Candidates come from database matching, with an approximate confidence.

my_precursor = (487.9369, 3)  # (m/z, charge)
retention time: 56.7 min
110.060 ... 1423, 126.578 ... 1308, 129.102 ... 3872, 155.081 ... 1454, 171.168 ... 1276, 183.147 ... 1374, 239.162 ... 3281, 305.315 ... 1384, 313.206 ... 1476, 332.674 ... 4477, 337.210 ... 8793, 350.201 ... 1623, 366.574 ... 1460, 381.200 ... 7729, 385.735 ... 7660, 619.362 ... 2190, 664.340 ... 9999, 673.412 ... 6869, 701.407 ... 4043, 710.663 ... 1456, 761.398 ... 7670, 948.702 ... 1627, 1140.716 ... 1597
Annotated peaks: 664.340 y5, 332.674 y5^2+, 761.398 y6, 381.200 y6^2+, 701.407 b6, 673.412 a6, 155.081 internal-GP
Proposed sequence: RYKGPVPPQYTR (60%)
Observed mass: 1460.789 Da

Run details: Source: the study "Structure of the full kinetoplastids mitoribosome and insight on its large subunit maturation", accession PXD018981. The study's record names Leishmania tarentolae and Trypanosoma cruzi cruzi. Proteolysis: trypsin. Recorded on Q Exactive.